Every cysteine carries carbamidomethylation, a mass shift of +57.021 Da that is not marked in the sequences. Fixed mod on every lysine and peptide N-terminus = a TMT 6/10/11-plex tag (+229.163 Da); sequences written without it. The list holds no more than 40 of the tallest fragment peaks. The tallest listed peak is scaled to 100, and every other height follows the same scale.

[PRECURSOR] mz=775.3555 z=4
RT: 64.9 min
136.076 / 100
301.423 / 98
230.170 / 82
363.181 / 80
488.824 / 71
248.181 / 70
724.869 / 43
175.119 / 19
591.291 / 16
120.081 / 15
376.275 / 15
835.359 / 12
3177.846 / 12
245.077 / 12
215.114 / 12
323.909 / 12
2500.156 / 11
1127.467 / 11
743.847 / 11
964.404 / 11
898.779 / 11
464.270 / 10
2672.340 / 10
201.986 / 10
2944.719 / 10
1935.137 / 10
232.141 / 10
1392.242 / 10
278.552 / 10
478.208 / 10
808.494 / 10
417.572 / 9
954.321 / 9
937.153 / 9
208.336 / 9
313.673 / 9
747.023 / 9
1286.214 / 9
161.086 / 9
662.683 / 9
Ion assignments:
| m/z | ion |
|---|---|
| 175.119 | y1 |
| 232.141 | y2 |
| 363.181 | y3 |
| 478.208 | y4 |
| 591.291 | y5 |
| 835.359 | y7 |
| 964.404 | y8 |
| 1127.467 | y9 |
| 464.270 | b2 |
| 743.847 | b11++ |
| 215.114 | y2-NH3 |
| 120.081 | Imm-F |
| 136.076 | Imm-Y |
| 230.170 | cleaved tag |
Top candidate: FSHSSNNPRDDIATEAYEDELDMGR, high, 90%
Modified residues: only the fixed ones | Chemical formula: C126[13C]4H197N36[15N]O49S | Monoisotopic mass: 3097.3886 Da | Mass error: +1.4 ppm | Cleavages seen: 10 of 24 | Species: Mus musculus | Measured neutral mass: 3097.393 Da

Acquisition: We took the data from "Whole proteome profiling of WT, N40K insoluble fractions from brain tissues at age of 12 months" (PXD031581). The sample originates from Mus musculus. The sample: run type: fraction series; material: hippocampus; time: 12 months of age; extract: RIPA-insoluble fraction (8 M urea, 2% SDS); tmt mix: wild type and N40K transgenic; fraction: 25. Protein digestion was performed with trypsin. MS instrument: Q Exactive HF | fragmentation: HCD.